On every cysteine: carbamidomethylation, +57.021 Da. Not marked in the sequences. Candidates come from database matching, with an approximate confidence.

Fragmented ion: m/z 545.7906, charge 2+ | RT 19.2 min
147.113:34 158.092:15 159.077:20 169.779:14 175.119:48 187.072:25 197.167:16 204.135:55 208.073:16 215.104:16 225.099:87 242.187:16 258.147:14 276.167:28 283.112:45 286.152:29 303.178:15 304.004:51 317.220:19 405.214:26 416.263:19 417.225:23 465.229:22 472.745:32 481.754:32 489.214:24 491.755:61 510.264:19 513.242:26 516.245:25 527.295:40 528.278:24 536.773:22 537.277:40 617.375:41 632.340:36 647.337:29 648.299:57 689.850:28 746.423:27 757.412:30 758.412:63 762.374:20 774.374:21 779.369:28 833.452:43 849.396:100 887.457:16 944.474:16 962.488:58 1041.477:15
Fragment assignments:
147.113: y1
204.135: y2
317.220: y3
647.337: y6
762.374: y7
849.396: y8
962.488: y9
481.754: y9(2+)
242.187: b2
774.374: b7
887.457: b8
944.474: b9
472.745: b9(2+)
258.147: y5-NH3(2+)
537.277: p-NH3(2+)
Best match: KLSDDNTIGK
Match confidence: 0.99
Next best: -
Precursor mass error: +0.0 ppm
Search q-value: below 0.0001
Source protein: Spectrin alpha chain, non-erythrocytic 1 (SPTAN1, A0A3Q1N827)

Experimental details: Organism(s): Bos taurus. Conditions of this sample: material: hypothalamic arcuate nucleus. The peptides come from proteins digested with trypsin. Peptides were fragmented with HCD and the spectra were recorded on Q Exactive HF.